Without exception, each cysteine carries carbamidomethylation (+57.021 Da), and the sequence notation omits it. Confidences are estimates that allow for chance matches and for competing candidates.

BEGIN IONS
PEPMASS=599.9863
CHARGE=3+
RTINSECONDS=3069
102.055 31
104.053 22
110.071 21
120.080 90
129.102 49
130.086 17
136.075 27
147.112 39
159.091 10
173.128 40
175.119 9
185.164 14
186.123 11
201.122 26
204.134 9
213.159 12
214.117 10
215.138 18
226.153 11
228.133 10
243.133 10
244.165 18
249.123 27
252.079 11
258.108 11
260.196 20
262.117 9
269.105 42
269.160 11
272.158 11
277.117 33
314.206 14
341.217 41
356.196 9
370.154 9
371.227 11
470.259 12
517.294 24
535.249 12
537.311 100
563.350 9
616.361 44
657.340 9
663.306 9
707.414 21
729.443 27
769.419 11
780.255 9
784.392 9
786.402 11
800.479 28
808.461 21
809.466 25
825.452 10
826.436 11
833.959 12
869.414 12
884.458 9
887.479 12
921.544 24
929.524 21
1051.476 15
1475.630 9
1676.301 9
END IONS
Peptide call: MHTKEELEALVQEIK, 99%
Molecular formula: C78H132N20O26S
Monoisotopic mass: 1796.9342 Da
Intensity explained: 39%
Precursor neutral mass: 1796.937 Da
Order taken from the database: K4-L7, Q12-E13
Labelled peaks:
147.11	y1
260.20	y2
517.29	y4
616.36	y5
729.44	y6
800.48	y7
929.52	y8
833.96	y14++
269.11	b2
370.15	b3
869.41	b7
535.25	b9++
129.10	y1-H2O
130.09	y1-NH3
371.23	y3-H2O
1051.48	b9-H2O
341.22	LVQ internal
470.26	LVQE internal
102.06	immonium E
104.05	immonium M
110.07	immonium H

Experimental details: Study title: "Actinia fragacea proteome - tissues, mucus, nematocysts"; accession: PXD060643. Material from Actinia fragacea was analysed. Experimental condition: extract: SDT buffer protein extract, trypsin digest. The digestion used trypsin. Instrument of acquisition: Q Exactive HF.